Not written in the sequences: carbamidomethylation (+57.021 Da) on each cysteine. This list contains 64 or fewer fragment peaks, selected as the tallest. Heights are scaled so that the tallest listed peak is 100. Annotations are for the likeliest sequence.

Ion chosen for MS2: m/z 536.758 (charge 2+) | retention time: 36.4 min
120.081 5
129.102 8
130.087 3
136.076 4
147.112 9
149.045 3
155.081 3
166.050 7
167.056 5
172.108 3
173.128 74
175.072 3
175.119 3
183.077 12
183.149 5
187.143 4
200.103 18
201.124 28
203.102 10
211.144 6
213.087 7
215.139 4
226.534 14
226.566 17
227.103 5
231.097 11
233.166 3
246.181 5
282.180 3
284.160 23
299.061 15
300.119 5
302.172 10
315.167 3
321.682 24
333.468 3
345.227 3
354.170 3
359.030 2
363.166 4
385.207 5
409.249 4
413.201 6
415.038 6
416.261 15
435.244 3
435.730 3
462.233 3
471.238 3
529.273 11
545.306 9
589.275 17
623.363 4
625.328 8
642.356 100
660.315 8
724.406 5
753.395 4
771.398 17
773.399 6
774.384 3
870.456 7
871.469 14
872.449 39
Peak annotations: 175.119 y_1, 589.275 y_5, 660.315 y_6, 773.399 y_7, 870.456 y_8, 435.730 y_8(2+), 300.119 b_3, 413.201 b_4, 175.072 a_2, 385.207 a_4
Peptide call: SDPLAPMGER 0.90
PTMs: none | Calculated monoisotopic mass: 1071.5019 Da | Matched intensity: 9% | Observed mass: 1071.501 Da

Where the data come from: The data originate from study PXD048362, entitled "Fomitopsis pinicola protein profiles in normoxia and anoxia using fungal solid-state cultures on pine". Sample species: Fomitopsis pinicola. The protease used was trypsin. The experiment used Orbitrap Exploris 480 as its mass spectrometer.